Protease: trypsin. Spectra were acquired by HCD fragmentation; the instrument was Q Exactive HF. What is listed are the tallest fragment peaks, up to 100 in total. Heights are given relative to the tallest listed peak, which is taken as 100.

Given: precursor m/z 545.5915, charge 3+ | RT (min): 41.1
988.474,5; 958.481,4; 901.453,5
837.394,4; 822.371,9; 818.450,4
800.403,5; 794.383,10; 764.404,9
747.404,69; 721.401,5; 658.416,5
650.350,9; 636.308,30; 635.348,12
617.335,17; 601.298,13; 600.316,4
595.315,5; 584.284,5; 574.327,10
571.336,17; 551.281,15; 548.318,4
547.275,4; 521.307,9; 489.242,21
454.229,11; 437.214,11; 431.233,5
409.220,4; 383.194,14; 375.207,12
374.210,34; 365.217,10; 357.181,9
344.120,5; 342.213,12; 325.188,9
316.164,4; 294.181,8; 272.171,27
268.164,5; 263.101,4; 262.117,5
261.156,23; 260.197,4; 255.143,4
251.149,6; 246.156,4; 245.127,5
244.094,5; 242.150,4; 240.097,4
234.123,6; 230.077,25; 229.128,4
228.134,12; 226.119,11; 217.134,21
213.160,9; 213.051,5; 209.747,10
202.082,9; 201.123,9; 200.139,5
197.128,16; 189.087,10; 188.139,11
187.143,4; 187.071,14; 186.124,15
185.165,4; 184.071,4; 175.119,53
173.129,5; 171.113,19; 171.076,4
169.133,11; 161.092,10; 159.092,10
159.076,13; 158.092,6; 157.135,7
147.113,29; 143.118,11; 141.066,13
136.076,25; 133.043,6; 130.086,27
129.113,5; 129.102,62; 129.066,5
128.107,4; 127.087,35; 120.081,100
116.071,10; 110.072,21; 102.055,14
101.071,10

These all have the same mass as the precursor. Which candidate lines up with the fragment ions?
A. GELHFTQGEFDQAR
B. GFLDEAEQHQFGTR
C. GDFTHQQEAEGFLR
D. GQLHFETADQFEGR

Chosen: A (GELHFTQGEFDQAR). Match counts for b and y ions: 10 for A, 2 for B, 1 for C and 3 for D.

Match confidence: 99%
Peaks accounted for: 101.071 Imm-Q, 102.055 Imm-E, 110.072 Imm-H, 120.081 Imm-F, 129.113 Imm-R, 158.092 y1-NH3, 159.076 a2, 175.119 y1, 187.071 b2, 229.128 y2-NH3, 245.127 y4 2+, 246.156 y2, 374.210 y3, 409.220 a4, 437.214 b4, 489.242 y4, 584.284 b5, 636.308 y5, 822.371 y7